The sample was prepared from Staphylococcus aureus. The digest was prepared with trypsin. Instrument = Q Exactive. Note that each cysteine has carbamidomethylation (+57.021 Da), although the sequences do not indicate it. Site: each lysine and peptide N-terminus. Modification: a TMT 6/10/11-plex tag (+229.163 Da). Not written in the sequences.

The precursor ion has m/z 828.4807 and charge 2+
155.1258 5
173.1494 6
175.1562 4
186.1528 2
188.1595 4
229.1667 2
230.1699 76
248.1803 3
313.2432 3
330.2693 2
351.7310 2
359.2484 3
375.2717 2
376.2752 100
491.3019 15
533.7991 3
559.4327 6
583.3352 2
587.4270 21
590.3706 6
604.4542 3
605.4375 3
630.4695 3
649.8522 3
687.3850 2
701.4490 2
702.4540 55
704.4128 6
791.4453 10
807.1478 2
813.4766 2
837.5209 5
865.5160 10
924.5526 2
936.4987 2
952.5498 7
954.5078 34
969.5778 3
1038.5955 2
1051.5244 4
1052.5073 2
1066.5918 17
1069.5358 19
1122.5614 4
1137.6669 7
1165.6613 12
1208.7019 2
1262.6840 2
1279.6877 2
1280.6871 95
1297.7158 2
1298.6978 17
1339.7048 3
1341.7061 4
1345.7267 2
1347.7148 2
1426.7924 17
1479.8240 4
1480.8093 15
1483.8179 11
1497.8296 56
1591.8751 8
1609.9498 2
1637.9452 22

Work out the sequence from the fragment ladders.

The 2+ precursor at m/z 828.4807 corresponds to a neutral mass of 1654.947 Da.

y series (read from the C-terminus; start 19.018, water plus a proton):
y1 376.2752: +357.2574 = K(+229.16)
y2 491.3019: +115.0267 = D
y3 590.3706: +99.0687 = V
y4 704.4128: +114.0422 = N
y5 791.4453: +87.0325 = S
y6 954.5078: +163.0625 = Y
y7 1069.5358: +115.0280 = D
Step from the final y ion to the whole peptide (MH+): 586.42 = K(+229.16) with the terminal +229.16

Take a proton (1.007) as the start and read the b series from the N-terminus:
b1 587.4270: +586.4197 = K(+229.16) with the terminal +229.16
b2 702.4540: +115.0270 = D
b3 865.5160: +163.0620 = Y
b4 952.5498: +87.0338 = S
b5 1066.5918: +114.0420 = N
b6 1165.6613: +99.0695 = V
b7 1280.6871: +115.0258 = D
Spacing between the final b ion and MH+ minus water: 357.26 = K(+229.16)

Spectrum assigned to KDYSNVDK (calc. 1654.950 Da).

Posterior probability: 99%
Fragment ions: {"230.1699": "intact tag", "359.2484": "y1-NH3", "376.2752": "y1", "491.3019": "y2", "533.7991": "b5^2", "559.4327": "a1", "583.3352": "b6^2", "587.4270": "b1", "590.3706": "y3", "687.3850": "y4-NH3", "702.4540": "b2", "704.4128": "y4", "791.4453": "y5", "837.5209": "a3", "865.5160": "b3", "924.5526": "a4", "936.4987": "y6-H2O", "952.5498": "b4", "954.5078": "y6", "1038.5955": "a5", "1051.5244": "y7-H2O", "1052.5073": "y7-NH3", "1066.5918": "b5", "1069.5358": "y7", "1137.6669": "a6", "1165.6613": "b6", "1262.6840": "b7-H2O", "1280.6871": "b7"}